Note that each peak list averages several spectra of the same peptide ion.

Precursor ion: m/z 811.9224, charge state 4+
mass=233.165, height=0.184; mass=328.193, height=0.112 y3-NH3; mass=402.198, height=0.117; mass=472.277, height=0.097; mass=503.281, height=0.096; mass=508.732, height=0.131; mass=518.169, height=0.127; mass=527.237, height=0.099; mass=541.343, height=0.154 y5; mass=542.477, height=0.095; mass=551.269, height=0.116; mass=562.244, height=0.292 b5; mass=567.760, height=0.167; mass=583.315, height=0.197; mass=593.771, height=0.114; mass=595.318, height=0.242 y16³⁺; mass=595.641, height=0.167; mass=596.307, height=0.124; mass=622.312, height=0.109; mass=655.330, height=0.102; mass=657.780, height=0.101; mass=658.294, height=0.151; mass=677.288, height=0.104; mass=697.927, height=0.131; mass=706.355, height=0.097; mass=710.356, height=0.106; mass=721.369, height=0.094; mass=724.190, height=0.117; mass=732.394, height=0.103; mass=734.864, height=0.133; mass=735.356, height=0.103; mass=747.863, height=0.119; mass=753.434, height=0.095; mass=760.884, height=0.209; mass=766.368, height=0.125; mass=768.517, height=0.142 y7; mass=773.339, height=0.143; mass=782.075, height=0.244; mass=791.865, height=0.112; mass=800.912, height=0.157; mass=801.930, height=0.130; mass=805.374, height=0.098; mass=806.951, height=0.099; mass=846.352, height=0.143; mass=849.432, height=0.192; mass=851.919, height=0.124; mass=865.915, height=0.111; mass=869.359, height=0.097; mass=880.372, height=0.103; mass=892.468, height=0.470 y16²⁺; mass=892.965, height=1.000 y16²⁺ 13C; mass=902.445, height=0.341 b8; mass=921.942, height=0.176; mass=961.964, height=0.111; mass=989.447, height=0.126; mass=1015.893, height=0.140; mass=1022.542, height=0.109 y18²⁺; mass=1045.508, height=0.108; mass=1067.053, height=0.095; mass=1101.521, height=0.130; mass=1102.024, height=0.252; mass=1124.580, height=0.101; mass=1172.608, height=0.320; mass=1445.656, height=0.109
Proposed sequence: ADFDLLNLPDSFLPSFDFIDGHVKPVLGR, probability 0.60

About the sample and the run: Sample organism: Zea mays. Fragmentation mode: CID.